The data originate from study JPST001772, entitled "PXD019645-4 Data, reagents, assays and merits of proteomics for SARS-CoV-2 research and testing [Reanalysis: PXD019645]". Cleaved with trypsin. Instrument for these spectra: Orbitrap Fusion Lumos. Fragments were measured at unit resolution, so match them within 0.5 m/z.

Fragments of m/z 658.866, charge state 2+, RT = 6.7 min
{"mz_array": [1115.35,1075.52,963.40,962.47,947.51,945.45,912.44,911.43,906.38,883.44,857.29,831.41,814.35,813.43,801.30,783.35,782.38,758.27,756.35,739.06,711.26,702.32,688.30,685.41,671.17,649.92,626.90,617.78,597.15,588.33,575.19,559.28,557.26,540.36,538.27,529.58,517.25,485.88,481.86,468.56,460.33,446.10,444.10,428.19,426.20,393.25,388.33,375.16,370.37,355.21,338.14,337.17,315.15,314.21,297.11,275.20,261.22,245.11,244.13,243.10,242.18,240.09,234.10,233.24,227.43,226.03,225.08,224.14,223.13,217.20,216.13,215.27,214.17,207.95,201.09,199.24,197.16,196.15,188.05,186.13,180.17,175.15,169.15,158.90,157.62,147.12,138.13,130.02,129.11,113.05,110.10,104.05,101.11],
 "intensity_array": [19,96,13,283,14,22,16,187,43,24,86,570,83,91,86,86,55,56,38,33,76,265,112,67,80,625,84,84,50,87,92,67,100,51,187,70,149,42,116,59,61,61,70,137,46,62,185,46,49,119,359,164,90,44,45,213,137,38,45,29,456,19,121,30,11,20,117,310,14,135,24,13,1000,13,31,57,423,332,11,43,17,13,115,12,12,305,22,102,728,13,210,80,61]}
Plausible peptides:
#1 QILMENAELKK - 99%
Intensity explained: 62% | Backbone bonds with an ion: 9 of 10 | Precursor neutral mass: 1315.717 Da | Residues whose order the peaks leave open: Q1-I2
Assigned peaks: y1+ = 147.12, y2+ = 275.20, y3+ = 388.33, y4+ = 517.25, y5+ = 588.33, y6+ = 702.32, y7+ = 831.41, y8+ = 962.47, y8++ = 481.86, y9+ = 1075.52, y9++ = 538.27, b2+ = 242.18, b3+ = 355.21, y1-H2O+ = 129.11, y6-NH3+ = 685.41, y7-H2O+ = 813.43, y8-NH3+ = 945.45, b2-H2O+ = 224.14, b3-H2O+ = 337.17, b3-NH3+ = 338.14, b6-H2O+ = 711.26, b7-H2O+ = 782.38, b7-NH3+ = 783.35, b8-H2O+ = 911.43, a1+ = 101.11, a2+ = 214.17, parent-H2O++ = 649.92, Imm-M = 104.05, y8+ M+1 = 963.40